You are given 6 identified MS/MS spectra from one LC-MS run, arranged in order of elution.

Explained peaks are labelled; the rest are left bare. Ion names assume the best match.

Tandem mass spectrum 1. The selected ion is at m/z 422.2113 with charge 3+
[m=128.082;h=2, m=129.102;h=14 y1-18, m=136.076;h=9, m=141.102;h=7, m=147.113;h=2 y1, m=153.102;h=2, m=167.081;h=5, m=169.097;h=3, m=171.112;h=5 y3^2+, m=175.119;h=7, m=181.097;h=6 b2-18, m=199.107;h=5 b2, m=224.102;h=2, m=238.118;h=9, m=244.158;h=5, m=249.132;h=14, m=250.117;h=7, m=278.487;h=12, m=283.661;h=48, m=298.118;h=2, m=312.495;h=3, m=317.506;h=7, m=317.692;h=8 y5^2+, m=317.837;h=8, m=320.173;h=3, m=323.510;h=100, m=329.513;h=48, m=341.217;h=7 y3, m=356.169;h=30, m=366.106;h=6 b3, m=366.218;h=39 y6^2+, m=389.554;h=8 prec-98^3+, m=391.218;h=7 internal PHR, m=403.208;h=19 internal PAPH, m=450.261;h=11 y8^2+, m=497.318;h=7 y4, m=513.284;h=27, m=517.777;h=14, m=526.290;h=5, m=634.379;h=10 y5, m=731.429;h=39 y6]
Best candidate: PTS(+79.97)PAPHRPPK
Est. probability: 95%
Other contenders: none
Molecular formula: C53H86N17O17P
Cleavages seen: 7 of 10
Organism: Homo sapiens

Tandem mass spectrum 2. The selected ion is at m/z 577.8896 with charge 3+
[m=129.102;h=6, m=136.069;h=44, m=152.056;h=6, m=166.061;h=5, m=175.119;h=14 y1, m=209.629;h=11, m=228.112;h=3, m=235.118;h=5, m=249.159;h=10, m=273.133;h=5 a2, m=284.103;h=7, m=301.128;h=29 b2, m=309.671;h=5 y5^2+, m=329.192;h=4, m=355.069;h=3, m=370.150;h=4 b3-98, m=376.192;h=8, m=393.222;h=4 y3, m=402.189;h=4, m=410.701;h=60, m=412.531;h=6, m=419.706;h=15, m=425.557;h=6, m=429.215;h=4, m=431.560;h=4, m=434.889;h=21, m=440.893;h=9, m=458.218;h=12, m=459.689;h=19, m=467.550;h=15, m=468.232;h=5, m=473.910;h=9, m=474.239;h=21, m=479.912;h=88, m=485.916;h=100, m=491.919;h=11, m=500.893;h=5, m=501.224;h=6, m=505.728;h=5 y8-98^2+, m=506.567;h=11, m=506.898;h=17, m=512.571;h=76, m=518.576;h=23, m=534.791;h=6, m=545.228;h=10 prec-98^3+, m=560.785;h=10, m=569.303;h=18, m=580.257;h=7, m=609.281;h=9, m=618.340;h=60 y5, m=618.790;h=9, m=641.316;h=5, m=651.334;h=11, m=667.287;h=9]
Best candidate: YHS(+79.97)RS(+79.97)RS(+79.97)PQAFR
Est. probability: 98%
Other contenders: none
Molecular formula: C64H101N24O27P3
Cleavages seen: 4 of 11
Organism: Homo sapiens

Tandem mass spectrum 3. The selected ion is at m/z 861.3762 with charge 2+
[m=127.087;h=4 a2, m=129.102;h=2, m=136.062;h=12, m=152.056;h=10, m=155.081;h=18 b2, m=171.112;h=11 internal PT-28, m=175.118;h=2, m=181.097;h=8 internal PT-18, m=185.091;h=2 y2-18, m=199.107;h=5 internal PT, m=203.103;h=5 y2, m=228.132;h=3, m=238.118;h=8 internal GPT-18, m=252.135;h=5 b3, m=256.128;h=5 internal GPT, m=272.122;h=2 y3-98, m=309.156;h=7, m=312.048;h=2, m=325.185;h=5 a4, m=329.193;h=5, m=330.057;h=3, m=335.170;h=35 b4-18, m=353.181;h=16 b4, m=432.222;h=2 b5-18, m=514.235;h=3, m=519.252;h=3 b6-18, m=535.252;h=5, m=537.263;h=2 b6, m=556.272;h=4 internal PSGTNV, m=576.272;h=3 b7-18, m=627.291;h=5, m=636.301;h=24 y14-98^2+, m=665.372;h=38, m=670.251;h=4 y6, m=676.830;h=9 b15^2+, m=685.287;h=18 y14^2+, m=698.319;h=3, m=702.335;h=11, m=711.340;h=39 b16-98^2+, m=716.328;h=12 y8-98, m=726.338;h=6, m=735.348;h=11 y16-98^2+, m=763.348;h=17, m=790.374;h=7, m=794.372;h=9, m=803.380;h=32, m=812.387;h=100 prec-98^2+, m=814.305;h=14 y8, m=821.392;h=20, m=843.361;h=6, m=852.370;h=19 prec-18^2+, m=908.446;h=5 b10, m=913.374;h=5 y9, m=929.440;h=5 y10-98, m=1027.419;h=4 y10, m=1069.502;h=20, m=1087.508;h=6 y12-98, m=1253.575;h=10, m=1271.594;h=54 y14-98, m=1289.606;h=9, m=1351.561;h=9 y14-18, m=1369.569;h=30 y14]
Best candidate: PGPTPSGTNVGSSGRS(+79.97)PS
Est. probability: 98%
Other contenders: none
Molecular formula: C66H109N22O30P
Cleavages seen: 10 of 17
Organism: Homo sapiens

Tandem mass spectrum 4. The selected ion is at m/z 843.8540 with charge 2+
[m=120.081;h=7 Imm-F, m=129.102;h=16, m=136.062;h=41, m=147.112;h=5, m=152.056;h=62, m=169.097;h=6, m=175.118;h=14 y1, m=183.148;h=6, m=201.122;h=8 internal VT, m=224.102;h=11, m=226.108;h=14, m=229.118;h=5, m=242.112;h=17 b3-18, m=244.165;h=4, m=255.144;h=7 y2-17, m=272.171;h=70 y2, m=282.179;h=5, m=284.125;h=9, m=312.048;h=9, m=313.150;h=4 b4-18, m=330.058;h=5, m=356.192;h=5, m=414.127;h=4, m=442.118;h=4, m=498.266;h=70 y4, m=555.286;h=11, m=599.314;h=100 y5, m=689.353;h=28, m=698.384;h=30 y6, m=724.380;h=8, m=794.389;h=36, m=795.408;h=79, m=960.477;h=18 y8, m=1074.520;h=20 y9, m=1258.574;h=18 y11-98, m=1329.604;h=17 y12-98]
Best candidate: ASTAS(+79.97)DNDFVTPEPR
Est. probability: 98%
Other contenders: none
Molecular formula: C67H104N19O30P
Cleavages seen: 7 of 14
Organism: Homo sapiens

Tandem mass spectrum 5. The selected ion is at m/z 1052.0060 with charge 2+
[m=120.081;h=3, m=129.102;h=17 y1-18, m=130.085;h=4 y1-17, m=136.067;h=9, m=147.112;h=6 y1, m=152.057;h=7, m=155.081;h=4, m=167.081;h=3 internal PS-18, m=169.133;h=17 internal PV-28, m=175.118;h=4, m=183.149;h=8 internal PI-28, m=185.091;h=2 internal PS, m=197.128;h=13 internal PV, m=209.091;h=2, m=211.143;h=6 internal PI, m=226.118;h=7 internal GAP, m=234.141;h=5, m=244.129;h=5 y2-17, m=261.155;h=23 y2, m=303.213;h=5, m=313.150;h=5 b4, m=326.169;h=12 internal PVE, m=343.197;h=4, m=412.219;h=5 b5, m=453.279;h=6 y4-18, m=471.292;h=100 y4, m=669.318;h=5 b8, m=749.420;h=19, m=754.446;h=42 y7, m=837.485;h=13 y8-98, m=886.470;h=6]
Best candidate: SGAPVEGAGEEALT(+79.97)PSVPINK
Est. probability: 90%
Other contenders: none
Molecular formula: C87H144N23O35P
Cleavages seen: 7 of 20
Organism: Homo sapiens

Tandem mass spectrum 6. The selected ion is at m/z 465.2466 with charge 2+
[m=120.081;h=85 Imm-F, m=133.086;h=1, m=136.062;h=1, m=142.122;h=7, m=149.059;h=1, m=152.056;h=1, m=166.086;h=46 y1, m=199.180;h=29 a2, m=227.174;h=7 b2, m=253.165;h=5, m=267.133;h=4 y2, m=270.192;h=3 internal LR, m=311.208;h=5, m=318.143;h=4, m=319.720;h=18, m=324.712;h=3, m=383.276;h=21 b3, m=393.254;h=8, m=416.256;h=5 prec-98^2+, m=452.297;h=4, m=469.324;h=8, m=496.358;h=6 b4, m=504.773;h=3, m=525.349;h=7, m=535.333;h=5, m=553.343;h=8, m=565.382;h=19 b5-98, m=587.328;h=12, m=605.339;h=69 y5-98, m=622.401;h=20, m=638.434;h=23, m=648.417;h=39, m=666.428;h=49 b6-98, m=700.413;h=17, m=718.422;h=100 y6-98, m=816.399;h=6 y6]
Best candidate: ILRLS(+79.97)TF
Est. probability: 98%
Other contenders: none
Molecular formula: C40H69N10O13P
Cleavages seen: 6 of 6
Organism: Homo sapiens

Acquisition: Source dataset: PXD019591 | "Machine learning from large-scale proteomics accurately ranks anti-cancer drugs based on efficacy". Sample from Homo sapiens. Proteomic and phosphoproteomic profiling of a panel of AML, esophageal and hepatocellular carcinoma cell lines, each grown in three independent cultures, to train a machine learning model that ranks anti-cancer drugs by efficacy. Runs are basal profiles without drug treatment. Experimental condition: material: cancer cell line. Proteins were proteolysed with trypsin. Data were collected on Q Exactive Plus.